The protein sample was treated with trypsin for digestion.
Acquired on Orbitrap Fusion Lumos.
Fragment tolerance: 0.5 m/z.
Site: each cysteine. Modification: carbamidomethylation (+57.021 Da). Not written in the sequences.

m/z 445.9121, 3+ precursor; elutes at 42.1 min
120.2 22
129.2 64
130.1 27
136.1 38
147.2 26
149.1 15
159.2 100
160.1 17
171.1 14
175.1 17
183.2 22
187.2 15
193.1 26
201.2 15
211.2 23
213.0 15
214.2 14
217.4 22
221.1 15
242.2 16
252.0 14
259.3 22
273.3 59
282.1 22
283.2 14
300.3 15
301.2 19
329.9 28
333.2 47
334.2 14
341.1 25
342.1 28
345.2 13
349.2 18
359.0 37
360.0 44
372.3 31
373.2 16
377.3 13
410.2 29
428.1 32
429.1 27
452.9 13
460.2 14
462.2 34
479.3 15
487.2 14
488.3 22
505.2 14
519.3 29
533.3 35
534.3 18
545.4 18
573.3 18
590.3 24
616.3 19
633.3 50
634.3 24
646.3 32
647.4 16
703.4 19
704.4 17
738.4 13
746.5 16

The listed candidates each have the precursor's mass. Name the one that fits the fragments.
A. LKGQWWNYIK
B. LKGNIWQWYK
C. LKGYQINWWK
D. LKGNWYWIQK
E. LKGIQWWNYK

Answer: C
b and y ions that find a matching peak: 5 for A, 4 for B, 10 for C, 5 for D and 4 for E.

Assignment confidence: very high
Marked peaks: 159.2 is imm W | 129.2 is y1-H2O | 633.3 is y4 | 333.2 is y2 | 136.1 is imm Y | 462.2 is b4 | 519.3 is y3 | 147.2 is y1 | 590.3 is b5 | 634.3 is y4 isotope | 703.4 is b6 | 616.3 is y4-NH3 | 746.5 is y5 | 242.2 is b2